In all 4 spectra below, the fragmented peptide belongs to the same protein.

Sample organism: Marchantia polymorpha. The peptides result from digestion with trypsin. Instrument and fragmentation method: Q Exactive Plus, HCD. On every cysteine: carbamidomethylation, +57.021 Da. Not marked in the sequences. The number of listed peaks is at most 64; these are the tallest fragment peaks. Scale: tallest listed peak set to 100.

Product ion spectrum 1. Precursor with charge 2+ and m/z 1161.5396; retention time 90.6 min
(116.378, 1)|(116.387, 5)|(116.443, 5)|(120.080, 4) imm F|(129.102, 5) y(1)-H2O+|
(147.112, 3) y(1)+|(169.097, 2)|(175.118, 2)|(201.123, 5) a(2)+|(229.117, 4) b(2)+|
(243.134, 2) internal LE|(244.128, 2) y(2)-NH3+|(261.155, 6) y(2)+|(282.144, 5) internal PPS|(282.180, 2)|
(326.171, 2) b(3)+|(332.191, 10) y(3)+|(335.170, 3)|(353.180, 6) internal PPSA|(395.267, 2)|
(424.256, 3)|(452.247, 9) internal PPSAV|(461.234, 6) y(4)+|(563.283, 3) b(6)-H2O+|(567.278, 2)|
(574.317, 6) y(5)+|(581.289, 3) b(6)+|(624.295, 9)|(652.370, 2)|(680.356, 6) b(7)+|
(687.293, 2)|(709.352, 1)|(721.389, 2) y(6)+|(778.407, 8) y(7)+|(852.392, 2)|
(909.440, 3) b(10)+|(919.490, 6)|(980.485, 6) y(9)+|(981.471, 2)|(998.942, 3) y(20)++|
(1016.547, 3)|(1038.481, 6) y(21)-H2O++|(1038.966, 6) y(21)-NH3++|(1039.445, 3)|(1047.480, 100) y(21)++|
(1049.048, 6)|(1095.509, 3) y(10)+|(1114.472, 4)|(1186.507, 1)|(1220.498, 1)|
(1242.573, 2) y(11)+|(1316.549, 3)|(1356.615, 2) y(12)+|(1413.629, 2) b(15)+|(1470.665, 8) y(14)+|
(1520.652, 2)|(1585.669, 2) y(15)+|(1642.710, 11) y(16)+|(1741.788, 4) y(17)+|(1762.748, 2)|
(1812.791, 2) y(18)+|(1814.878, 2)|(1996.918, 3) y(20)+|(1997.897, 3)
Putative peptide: DLPPSAVGDGGNFDAMGFLEANK
Confidence: almost certain
Lower-ranked matches: none close

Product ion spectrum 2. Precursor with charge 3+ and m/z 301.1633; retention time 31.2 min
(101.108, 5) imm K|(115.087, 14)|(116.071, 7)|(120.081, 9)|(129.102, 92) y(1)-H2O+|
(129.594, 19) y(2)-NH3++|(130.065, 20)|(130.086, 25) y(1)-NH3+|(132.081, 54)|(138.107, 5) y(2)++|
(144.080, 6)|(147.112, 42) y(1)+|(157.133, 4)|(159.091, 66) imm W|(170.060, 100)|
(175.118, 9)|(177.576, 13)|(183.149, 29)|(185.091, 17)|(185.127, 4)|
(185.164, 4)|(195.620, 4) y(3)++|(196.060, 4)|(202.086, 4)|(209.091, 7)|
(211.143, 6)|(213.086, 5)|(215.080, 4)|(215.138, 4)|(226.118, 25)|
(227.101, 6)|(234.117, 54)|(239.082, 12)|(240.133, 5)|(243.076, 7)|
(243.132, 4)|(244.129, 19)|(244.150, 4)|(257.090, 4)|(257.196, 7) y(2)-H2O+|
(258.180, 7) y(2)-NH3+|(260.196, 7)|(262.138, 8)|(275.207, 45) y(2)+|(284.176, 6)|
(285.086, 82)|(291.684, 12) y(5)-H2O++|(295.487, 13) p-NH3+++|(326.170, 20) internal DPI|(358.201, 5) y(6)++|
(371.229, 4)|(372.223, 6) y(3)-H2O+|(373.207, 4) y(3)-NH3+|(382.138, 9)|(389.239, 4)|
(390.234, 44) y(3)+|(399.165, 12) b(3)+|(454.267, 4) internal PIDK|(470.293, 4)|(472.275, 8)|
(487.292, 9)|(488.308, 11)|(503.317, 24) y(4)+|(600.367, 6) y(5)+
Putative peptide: WDPIDKK
Confidence: almost certain
Lower-ranked matches: none close

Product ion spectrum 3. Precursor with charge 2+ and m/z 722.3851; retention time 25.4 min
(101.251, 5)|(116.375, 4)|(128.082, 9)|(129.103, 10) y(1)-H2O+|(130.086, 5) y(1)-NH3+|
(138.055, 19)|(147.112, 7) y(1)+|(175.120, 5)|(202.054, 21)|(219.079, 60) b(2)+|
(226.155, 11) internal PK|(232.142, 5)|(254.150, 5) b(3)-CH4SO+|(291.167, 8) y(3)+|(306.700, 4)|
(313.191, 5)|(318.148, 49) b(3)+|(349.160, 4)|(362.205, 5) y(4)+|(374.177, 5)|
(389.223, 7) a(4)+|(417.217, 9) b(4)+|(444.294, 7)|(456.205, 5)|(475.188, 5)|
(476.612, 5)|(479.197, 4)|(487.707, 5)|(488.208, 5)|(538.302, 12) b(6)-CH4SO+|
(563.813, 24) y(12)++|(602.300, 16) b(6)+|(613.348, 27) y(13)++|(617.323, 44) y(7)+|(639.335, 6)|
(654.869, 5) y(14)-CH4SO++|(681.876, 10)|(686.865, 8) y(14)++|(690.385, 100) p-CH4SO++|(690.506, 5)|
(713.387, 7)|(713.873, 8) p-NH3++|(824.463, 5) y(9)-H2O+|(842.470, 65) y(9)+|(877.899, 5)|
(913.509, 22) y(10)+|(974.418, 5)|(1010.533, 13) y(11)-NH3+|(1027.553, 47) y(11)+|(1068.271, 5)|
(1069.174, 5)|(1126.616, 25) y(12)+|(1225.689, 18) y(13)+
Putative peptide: AM[Oxidation]VVNAPKPGTASGK
Confidence: almost certain
Lower-ranked matches: none close

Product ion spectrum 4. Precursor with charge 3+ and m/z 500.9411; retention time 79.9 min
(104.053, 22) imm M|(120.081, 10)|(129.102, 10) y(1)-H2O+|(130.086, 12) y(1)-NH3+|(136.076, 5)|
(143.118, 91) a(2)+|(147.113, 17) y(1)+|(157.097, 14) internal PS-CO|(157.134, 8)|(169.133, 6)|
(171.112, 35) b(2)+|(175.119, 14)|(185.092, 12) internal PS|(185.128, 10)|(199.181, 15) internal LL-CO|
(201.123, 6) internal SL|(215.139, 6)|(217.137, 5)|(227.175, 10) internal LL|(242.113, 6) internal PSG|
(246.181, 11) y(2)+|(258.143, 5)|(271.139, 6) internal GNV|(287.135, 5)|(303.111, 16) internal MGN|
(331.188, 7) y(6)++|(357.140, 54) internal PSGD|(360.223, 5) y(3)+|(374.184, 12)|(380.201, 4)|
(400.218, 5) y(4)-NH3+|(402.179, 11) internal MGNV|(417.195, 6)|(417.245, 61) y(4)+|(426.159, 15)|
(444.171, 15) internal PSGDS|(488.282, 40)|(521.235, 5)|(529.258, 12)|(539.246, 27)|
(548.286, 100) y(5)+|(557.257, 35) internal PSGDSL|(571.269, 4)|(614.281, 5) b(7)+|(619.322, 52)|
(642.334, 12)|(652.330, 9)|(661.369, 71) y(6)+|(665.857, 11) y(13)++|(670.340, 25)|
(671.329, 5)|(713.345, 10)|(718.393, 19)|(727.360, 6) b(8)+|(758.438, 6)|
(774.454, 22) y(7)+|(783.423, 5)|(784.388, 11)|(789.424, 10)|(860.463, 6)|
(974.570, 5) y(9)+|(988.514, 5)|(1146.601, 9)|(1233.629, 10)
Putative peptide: AVPSGDSLLIMGNVK
Confidence: almost certain
Lower-ranked matches: none close
Probably co-isolated: IAEEAGAAAVMALER [z=3] - y(1)+ 175.12, b(2)+ 185.13, y(4)+ 488.28, b(6)+ 571.27, y(5)+ 619.32, b(8)+ 713.35, y(6)+ 718.39, y(7)+ 789.42, y(8)+ 860.46

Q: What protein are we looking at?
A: Ribonuclease (AXG93_1027s1120, A0A176W327).

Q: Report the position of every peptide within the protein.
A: AVPSGDSLLIMGNVK (12-26), DLPPSAVGDGGNFDAMGFLEANK (155-177), AMVVNAPKPGTASGK (806-820), WDPIDKK (943-949).

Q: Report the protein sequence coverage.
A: Of the 994 residues in the protein, the peptides cover 60, or 6%.